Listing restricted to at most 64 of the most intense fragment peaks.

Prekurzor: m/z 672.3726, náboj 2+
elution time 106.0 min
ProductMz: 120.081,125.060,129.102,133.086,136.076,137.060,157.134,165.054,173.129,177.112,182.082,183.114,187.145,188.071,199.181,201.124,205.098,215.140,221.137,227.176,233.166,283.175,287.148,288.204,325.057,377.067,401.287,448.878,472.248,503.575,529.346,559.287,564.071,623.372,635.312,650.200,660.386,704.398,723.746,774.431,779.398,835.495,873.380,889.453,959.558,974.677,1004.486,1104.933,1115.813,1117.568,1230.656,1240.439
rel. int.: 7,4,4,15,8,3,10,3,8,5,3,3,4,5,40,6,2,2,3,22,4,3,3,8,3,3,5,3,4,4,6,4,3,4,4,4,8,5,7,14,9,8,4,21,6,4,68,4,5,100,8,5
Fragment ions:
199.181 → a2
227.176 → b2
288.204 → y2
401.287 → y3
529.346 → y4
559.287 → y9++
660.386 → y5
774.431 → y6
889.453 → y7
1004.486 → y8
1117.568 → y9
1230.656 → y10
Top hit: ILLDDNMQIRL
Match probability: 0.99
Modified residues: none
Elemental formula: C58H102N16O18S
Calculated mass: 1342.7279 Da
Mass error: +2.1 ppm
Cleavages seen: 9 of 10
Organism: Homo sapiens
Precursor neutral mass: 1342.731 Da

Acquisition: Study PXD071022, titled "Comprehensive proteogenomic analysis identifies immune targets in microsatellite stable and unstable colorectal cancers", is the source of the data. Organism(s): Homo sapiens. Sample details: material: primary tumor tissue (colon); clinical group: colorectal signet ring cell carcinoma; extract: HLA class I peptides (W6/32 immunoprecipitation). Proteolytic digestion was not part of the sample preparation. Note that the instrument was Orbitrap Ascend.